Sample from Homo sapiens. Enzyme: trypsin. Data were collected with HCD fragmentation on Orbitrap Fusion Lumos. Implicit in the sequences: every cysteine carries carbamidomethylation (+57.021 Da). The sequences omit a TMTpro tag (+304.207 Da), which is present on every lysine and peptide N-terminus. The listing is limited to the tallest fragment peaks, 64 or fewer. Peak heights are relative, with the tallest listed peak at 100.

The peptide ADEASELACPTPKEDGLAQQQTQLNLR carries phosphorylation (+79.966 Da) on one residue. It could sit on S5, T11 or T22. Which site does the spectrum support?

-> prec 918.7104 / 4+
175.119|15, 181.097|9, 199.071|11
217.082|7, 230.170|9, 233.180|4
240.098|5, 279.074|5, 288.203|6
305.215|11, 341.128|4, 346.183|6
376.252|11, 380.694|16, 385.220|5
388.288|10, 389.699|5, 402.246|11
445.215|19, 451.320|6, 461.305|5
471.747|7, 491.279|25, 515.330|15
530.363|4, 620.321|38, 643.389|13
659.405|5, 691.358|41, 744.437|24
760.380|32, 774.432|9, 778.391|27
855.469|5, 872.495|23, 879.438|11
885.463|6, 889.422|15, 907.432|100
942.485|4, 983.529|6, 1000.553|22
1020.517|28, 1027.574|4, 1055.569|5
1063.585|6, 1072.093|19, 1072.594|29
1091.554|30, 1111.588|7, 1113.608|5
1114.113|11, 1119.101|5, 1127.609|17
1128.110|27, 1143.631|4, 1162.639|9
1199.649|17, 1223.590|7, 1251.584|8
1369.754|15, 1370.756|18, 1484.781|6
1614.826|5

The modification is on T11: ADEASELACPT[+79.9663]PKEDGLAQQQTQLNLR. The assignment to T11 agrees with b6 at 907.432, b7 at 1020.517 and b8 at 1091.554, while the assignment to S5 does not. The observation of y6 at 744.437, y7 at 872.495 and y8 at 1000.553 is consistent with T11 and inconsistent with T22.

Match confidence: 99%
Marked peaks:
y1 175.119
int. SE-H2O 199.071
int. SE 217.082
int. PT[+79.9663] 279.074
y2 288.203
tag ion 305.215
b1 376.252
y3-NH3 385.220
y3 402.246
b2 491.279
y4 515.330
int. PK 530.363
b3 620.321
y5 643.389
int. PKE 659.405
b4 691.358
y6 744.437
b5-H2O 760.380
int. PKED 774.432
b5 778.391
y7-NH3 855.469
y7 872.495
a6 879.438
b6-H2O 889.422
b6 907.432
y8-NH3 983.529
y8 1000.553
b7 1020.517
y16-NH3 2+ 1063.585
y16 2+ 1072.093
y16 2+ isotope 1072.594
b8 1091.554
y9-NH3 1111.588
y17-H3PO4 2+ 1113.608
y17-H3PO4 2+ isotope 1114.113
y10 1199.649
a9 1223.590
b9 1251.584
y12 1369.754
y12 isotope 1370.756
y13 1484.781